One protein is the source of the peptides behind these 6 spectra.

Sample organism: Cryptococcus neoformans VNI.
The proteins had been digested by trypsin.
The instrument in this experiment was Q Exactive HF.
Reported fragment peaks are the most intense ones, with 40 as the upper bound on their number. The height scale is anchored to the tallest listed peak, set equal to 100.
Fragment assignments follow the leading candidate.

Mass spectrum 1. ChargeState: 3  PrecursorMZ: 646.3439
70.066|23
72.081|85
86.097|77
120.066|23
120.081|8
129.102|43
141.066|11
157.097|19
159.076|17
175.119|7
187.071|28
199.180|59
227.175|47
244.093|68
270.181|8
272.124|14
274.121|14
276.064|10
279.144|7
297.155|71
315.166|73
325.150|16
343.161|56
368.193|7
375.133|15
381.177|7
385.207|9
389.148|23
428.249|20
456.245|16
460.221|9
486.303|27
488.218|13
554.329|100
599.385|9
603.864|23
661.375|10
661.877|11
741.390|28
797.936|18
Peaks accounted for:
* 554.33 = y10++
* 72.08 = imm V
* 86.10 = imm L/I
* 315.17 = a4
* 244.09 = b3
* 343.16 = b4
* 129.10 = internal-GV-CO
* 187.07 = b2
* 741.39 = y13++
* 486.30 = y4
* 389.15 = internal-LC[+57.0215]D
* 70.07 = imm P
* 603.86 = y11++
* 428.25 = a5
* 157.10 = internal-GV
* 797.94 = y14++
* 159.08 = a2
* 325.15 = b4-H2O
* 456.25 = b5
* 375.13 = internal-C[+57.0215]DV
* 272.12 = internal-DGV
* 274.12 = internal-LC[+57.0215]
* 488.22 = internal-VLC[+57.0215]D
* 661.88 = y12++ isotope
* 661.38 = y12++
* 276.06 = internal-C[+57.0215]D
* 599.39 = y5
* 385.21 = internal-DGVL
* 270.18 = internal-GVL
* 381.18 = internal-PPAD
* 175.12 = y1
Matches: {"ADGVLC[+57.0215]DVPPADKLPLTR": "very high, 99%"}

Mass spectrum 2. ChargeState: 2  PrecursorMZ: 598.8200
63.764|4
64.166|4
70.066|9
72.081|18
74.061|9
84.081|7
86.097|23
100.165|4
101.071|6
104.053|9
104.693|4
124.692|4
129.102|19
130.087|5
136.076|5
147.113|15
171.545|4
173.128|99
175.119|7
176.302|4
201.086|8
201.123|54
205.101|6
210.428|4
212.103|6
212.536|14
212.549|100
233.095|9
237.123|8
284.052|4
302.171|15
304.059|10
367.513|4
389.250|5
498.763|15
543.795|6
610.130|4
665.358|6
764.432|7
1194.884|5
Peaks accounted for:
* 173.13 = a2
* 201.12 = b2
* 129.10 = y1-H2O
* 72.08 = imm V
* 302.17 = b3
* 147.11 = y1
* 498.76 = y9++
* 233.10 = internal-TM
* 74.06 = a1
* 104.05 = imm M
* 84.08 = imm K-NH3
* 764.43 = y7
* 665.36 = y6
* 205.10 = internal-TM-CO
* 130.09 = y1-NH3
* 389.25 = y4
Matches: {"TVTMVEFGGKK": "very high, 99%"}

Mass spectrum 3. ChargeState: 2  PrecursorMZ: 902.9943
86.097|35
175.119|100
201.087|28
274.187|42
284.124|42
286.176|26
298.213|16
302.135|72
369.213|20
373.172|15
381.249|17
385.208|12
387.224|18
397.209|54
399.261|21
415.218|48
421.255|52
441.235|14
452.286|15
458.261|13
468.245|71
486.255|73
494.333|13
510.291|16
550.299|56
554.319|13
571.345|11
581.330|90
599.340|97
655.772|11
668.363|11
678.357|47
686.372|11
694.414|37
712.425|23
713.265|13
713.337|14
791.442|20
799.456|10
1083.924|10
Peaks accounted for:
* 175.12 = y1
* 599.34 = b6
* 581.33 = b6-H2O
* 486.26 = b5
* 302.14 = b3
* 468.25 = b5-H2O
* 550.30 = y4
* 397.21 = b4-H2O
* 421.26 = y3
* 415.22 = b4
* 678.36 = y5
* 284.12 = b3-H2O
* 274.19 = y2
* 694.41 = b7-H2O
* 86.10 = imm L/I
* 201.09 = b2
* 286.18 = internal-TIA
* 712.43 = b7
* 399.26 = internal-TIAL
* 791.44 = y6
* 387.22 = a4
* 298.21 = internal-IAL
* 458.26 = a5
* 571.35 = a6
* 799.46 = b8
Matches: {"AETIALISSQLQEFVR": "very high, 99%"}

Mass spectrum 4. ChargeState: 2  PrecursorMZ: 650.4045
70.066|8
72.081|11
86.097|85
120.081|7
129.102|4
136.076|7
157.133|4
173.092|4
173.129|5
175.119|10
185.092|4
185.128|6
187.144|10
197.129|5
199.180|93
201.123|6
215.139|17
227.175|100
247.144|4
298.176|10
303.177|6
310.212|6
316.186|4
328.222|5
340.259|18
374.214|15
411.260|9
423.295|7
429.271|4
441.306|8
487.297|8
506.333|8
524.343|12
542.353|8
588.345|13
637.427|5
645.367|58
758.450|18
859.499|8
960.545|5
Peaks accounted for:
* 227.18 = b2
* 199.18 = a2
* 86.10 = imm L/I
* 645.37 = y6
* 758.45 = y7
* 340.26 = b3
* 215.14 = internal-LT
* 374.21 = y3
* 588.35 = y5
* 524.34 = b5-H2O
* 298.18 = internal-LTT-H2O
* 187.14 = internal-LT-CO
* 175.12 = y1
* 487.30 = y4
* 859.50 = y8
* 441.31 = b4
* 542.35 = b5
* 423.30 = b4-H2O
* 310.21 = internal-ILT-H2O
* 185.13 = internal-LA
* 303.18 = y2
* 328.22 = internal-ILT
* 960.55 = y9
* 637.43 = b6-H2O
* 197.13 = internal-LT-H2O
* 157.13 = internal-LA-CO
* 316.19 = internal-LTT
* 429.27 = internal-ILTT
Matches: {"LILTTLGTLAQR": "very high, 99%"}

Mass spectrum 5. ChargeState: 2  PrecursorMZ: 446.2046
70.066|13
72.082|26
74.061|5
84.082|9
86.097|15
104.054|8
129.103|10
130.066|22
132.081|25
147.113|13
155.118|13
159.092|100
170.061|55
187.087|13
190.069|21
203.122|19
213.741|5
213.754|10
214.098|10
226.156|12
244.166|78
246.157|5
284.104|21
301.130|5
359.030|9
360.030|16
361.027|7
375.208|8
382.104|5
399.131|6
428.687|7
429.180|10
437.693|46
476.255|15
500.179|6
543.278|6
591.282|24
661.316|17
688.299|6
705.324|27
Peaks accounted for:
* 159.09 = imm W
* 244.17 = y2
* 437.69 = precursor-NH3++
* 705.32 = y6
* 591.28 = y5
* 284.10 = b2-NH3
* 476.26 = y4
* 147.11 = y1
* 70.07 = imm P
* 226.16 = y2-H2O
* 129.10 = y1-H2O
* 84.08 = imm K-NH3
* 104.05 = imm M
* 375.21 = y3
* 399.13 = b3-NH3
* 500.18 = b4-NH3
* 688.30 = y6-NH3
* 301.13 = b2
* 74.06 = imm T
Matches: {"WNDTMPK": "very high, 99%"}

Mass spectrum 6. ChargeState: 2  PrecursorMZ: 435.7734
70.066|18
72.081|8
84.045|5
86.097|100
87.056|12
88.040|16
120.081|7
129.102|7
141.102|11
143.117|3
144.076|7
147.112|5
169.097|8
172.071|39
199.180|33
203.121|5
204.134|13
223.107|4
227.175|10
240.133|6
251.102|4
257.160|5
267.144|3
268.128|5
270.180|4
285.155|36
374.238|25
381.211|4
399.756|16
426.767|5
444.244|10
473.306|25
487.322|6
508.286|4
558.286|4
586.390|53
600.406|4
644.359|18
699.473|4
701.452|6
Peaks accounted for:
* 86.10 = imm L/I
* 586.39 = y6
* 172.07 = b2
* 285.16 = b3
* 199.18 = internal-II-CO
* 374.24 = y4
* 473.31 = y5
* 204.13 = y2
* 87.06 = a1
* 227.18 = internal-II
* 72.08 = imm V
* 144.08 = a2
* 129.10 = y1-H2O
* 147.11 = y1
* 268.13 = b3-NH3
* 426.77 = precursor-H2O++
* 257.16 = a3
* 699.47 = y7
* 270.18 = internal-IVG
* 381.21 = b4-NH3
* 267.14 = b3-H2O
Matches: {"NGIIVGIGK": "very high, 99%"}

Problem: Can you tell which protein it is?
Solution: Urease (URE1, O13465).

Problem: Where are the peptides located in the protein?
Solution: LILTTLGTLAQR (11-22), AETIALISSQLQEFVR (33-48), TVTMVEFGGKK (210-220), NGIIVGIGK (354-362), WNDTMPK (793-799), ADGVLCDVPPADKLPLTR (811-828).

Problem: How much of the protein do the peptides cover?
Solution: The sequence coverage is 73 of 833 residues, equal to 9%.